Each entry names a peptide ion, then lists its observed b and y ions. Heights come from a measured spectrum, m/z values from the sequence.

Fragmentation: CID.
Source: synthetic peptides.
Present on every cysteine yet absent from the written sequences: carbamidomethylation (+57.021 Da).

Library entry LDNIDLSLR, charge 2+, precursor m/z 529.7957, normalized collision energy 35
175.119 3 y1
229.118 12 b2
288.203 7 y2
343.161 19 b3
358.719 1 y6^2
375.235 29 y3
415.740 7 y7^2
456.245 28 b4
473.254 1 y8^2
488.319 19 y4
571.272 10 b5
603.346 100 y5
684.356 10 b6
716.430 20 y6
771.388 3 b7
830.473 43 y7
884.472 2 b8
945.500 7 y8

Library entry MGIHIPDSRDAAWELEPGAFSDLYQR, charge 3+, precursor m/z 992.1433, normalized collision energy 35
276.652 1 b5^2
290.166 1 y4^2
302.153 1 b3
303.178 1 y2
325.178 1 b6^2
391.196 1 y6^2
426.208 1 b8^2
439.212 6 b4
466.241 2 y3
500.248 1 y8^2
504.258 1 b9^2
552.296 21 b5
561.772 1 b10^2
577.285 11 y10^2
579.325 6 y4
597.290 1 b11^2
632.809 1 b12^2
649.349 1 b6
694.352 2 y5
698.349 1 y12^2
725.848 6 b13^2
764.376 8 b7
781.384 7 y6
790.370 21 b14^2
846.912 23 b15^2
851.408 3 b8
891.428 1 y15^2
911.433 100 b16^2
928.452 9 y7
959.959 9 b17^2
984.460 1 y17^2
999.489 2 y8
1007.509 1 b9
1023.989 3 b19^2
1056.511 4 y9
1062.511 1 y18^2
1097.523 4 b20^2
1106.027 27 y19^2
1122.536 2 b10
1153.564 59 y10
1163.540 1 y20^2
1193.573 2 b11
1198.552 5 b22^2
1212.067 68 y21^2
1264.610 4 b12
1268.609 12 y22^2
1282.606 8 y11
1336.626 2 b24^2
1337.138 2 y23^2
1393.680 1 y24^2
1395.690 5 y12
1400.655 2 b25^2
1450.690 8 b13
1524.733 2 y13
1579.732 1 b14
1692.816 1 b15
1710.812 1 y14
1781.849 1 y15
1821.859 4 b16
1852.886 1 y16
1918.912 1 b17
1967.913 1 y17
1975.933 1 b18

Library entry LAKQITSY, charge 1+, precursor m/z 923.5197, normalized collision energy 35
269.113 1 y2
313.223 3 b3
370.161 6 y3
441.282 21 b4
483.245 1 y4
554.366 36 b5
611.304 10 y5
655.414 28 b6
739.398 24 y6
742.446 100 b7
810.436 2 y7

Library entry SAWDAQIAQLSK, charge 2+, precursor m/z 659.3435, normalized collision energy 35
234.145 10 y2
330.208 1 y6^2
345.156 8 b3
347.229 20 y3
394.237 1 y7^2
460.183 11 b4
475.287 44 y4
487.269 1 y9^2
531.220 13 b5
546.325 46 y5
580.309 100 y10^2
615.828 2 y11^2
659.409 1 y6
772.362 33 b7
787.467 26 y7
843.400 33 b8
858.504 24 y8
971.458 19 b9
973.531 32 y9
1084.542 25 b10
1159.611 7 y10
1171.574 35 b11
1230.648 1 y11

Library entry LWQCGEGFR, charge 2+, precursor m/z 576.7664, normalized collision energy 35
175.119 2 y1
283.140 1 y5^2
300.171 39 b2
322.187 3 y2
363.155 1 y6^2
379.209 16 y3
427.185 19 y7^2
428.229 13 b3
508.251 4 y4
520.224 16 y8^2
565.273 23 y5
588.260 4 b4
645.281 1 b5
725.304 55 y6
774.324 5 b6
831.345 1 b7
853.362 100 y7
978.414 4 b8
1039.441 2 y8

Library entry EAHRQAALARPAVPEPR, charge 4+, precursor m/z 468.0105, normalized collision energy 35
165.421 1 b4^3
175.119 5 y1
201.087 2 b2
201.111 2 y3^2
208.107 1 b5^3
247.627 2 b4^2
249.637 15 y4^2
255.465 3 b7^3
272.172 100 y2
293.159 1 b8^3
299.171 1 y5^2
311.656 2 b5^2
331.526 1 y9^3
334.690 1 y6^2
338.146 34 b3
347.175 6 b6^2
368.872 3 b10^3
369.221 2 y10^3
382.694 8 b7^2
383.216 8 y7^2
392.900 1 y11^3
401.214 3 y3
401.223 3 b11^3
416.579 3 y12^3
439.236 3 b8^2
457.925 4 b13^3
459.265 51 y13^3
474.754 1 b9^2
490.276 2 b14^3
494.247 2 b4
496.785 17 y9^2
498.267 22 y4
533.290 24 b15^3
553.327 46 y10^2
556.985 25 y15^3
580.664 5 y16^3
588.846 50 y11^2
597.336 2 y5
601.331 3 b11^2
622.306 2 b5
624.365 12 y12^2
636.850 6 b12^2
668.373 3 y6
686.384 35 b13^2
688.394 5 y13^2
693.343 1 b6
764.380 2 b7
765.425 3 y7
766.444 1 y14^2
799.432 1 b15^2
870.492 1 y16^2
948.501 1 b9
1104.602 1 b10
1105.648 1 y10